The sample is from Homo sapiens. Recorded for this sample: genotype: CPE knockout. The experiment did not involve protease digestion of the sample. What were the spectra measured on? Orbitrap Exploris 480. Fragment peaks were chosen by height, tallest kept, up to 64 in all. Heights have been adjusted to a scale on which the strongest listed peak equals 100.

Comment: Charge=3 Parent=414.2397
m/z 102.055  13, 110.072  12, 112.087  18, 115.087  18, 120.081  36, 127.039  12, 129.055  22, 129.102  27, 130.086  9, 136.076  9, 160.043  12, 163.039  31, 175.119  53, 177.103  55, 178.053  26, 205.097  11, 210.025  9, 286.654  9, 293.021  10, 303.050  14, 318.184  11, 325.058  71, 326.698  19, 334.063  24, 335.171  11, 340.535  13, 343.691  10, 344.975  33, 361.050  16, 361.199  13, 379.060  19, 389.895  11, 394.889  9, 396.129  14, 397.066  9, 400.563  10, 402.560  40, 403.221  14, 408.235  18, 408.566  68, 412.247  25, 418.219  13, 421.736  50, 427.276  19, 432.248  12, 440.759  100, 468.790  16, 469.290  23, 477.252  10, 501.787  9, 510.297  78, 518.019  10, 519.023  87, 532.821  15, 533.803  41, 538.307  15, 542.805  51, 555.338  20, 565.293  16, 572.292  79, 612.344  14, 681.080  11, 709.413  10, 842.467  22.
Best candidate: GFRGPGPQLRR (confidence 0.99)
Explained intensity: 45%; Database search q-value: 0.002; Protein match: Chromogranin-A (CHGA, P10645); Species: Homo sapiens; Neutral mass: 1239.697 Da; Residues whose order the peaks leave open: G1-F2, P5-G6, Q8-R10
Annotated peaks: Imm-R-NH3 (112.087), Imm-F (120.081), y1 (175.119), a2 (177.103), b2 (205.097), b6 2+ (286.654), y5-NH3 2+ (326.698), b7 2+ (335.171), b3 (361.199), prec-H2O 3+ (408.235), prec-NH3 3+ (408.566), y7 2+ (412.247), b4 (418.219), y3-NH3 (427.276), y8-NH3 2+ (432.248), y8 2+ (440.759), y9-NH3 2+ (510.297), b10 2+ (533.803), y4-NH3 (555.338), b6 (572.292), y6-NH3 (709.413)